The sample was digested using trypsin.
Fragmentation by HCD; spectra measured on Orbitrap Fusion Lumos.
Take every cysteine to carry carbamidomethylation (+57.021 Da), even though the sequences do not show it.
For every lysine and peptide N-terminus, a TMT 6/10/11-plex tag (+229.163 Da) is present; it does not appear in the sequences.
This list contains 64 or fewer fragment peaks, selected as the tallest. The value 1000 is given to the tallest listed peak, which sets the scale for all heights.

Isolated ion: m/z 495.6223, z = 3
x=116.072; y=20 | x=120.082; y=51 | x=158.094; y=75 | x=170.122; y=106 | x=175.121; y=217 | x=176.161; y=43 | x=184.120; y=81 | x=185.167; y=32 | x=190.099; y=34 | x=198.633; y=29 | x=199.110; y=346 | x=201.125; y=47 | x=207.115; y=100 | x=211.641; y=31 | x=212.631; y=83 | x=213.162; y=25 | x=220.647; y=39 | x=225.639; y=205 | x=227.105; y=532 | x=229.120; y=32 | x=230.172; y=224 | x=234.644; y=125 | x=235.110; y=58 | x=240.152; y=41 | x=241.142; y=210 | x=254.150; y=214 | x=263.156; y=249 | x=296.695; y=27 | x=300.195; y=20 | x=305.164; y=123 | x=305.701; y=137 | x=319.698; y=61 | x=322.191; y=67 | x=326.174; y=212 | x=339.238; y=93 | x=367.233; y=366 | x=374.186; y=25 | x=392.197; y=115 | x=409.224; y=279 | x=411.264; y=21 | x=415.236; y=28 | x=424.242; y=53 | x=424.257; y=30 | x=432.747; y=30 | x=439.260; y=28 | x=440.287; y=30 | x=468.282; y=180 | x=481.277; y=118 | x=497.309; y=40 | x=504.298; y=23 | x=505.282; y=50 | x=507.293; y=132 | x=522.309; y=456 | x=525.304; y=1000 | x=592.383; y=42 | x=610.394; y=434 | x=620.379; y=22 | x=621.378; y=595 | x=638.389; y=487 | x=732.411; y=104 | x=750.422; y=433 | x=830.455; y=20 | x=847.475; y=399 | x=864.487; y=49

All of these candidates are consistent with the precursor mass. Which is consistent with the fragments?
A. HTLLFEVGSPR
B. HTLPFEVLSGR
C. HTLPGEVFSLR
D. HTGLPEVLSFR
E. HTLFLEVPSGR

Selected: D, HTGLPEVLSFR. b and y ion matches: 5 for A, 5 for B, 10 for C, 18 for D and 5 for E.

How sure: near certain, 99%
Peak labels:
y1: 175.121
y2: 322.191
y3: 409.224
y4: 522.309
y5: 621.378
y6: 750.422
y7: 847.475
y7++: 424.242
b1: 367.233
b1++: 184.120
b2: 468.282
b2++: 234.644
b3: 525.304
b3++: 263.156
b4: 638.389
b4++: 319.698
b6: 864.487
b6++: 432.747
y1-NH3: 158.094
y2-NH3: 305.164
y3-NH3: 392.197
y4-H2O: 504.298
y4-NH3: 505.282
y6-H2O: 732.411
y7-NH3: 830.455
y7-H2O++: 415.236
b2-H2O++: 225.639
b3-H2O: 507.293
b3-H2O++: 254.150
b4-H2O: 620.379
a1: 339.238
a2: 440.287
a3: 497.309
a4: 610.394
VL-CO internal: 185.167
PE-CO internal: 199.110
LS internal: 201.125
SF-CO internal: 207.115
VL internal: 213.162
PE internal: 227.105
EV internal: 229.120
SF internal: 235.110
VLS internal: 300.195
PEV internal: 326.174
LPEV internal: 439.260
immonium F: 120.082
intact tag: 230.172